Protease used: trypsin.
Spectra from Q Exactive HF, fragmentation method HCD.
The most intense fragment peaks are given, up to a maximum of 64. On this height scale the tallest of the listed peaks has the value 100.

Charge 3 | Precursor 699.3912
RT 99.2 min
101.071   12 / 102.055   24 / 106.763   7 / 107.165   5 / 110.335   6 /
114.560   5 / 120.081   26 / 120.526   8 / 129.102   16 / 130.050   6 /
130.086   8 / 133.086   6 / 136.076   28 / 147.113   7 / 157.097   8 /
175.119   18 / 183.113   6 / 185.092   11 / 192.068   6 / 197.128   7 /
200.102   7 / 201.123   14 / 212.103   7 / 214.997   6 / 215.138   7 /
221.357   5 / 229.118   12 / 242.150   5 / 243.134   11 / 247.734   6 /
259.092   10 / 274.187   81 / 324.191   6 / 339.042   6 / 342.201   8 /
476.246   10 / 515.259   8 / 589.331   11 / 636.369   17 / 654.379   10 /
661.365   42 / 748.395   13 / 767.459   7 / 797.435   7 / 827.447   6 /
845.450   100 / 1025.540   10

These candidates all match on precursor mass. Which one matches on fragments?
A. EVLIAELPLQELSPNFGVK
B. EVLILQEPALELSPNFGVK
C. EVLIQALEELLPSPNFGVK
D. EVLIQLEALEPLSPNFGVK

Answer: C
Number of matched b and y ions: 5 for A, 5 for B, 9 for C and 5 for D.

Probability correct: 99%
Fragment ions:
- 101.071: imm(Q)
- 102.055: a1
- 120.081: imm(F)
- 129.102: y1-H2O
- 130.086: y1-NH3
- 147.113: y1
- 157.097: int GV
- 185.092: int PS
- 200.102: int QA
- 201.123: a2
- 212.103: int PN
- 215.138: int LE-CO
- 229.118: b2
- 242.150: int IQ
- 243.134: int LE
- 259.092: int EE
- 324.191: b3-H2O
- 342.201: b3
- 515.259: int PNFGV
- 636.369: b6-H2O
- 654.379: b6
- 661.365: y6
- 748.395: y7
- 767.459: b7
- 827.447: y8-H2O
- 845.450: y8
- 1025.540: b9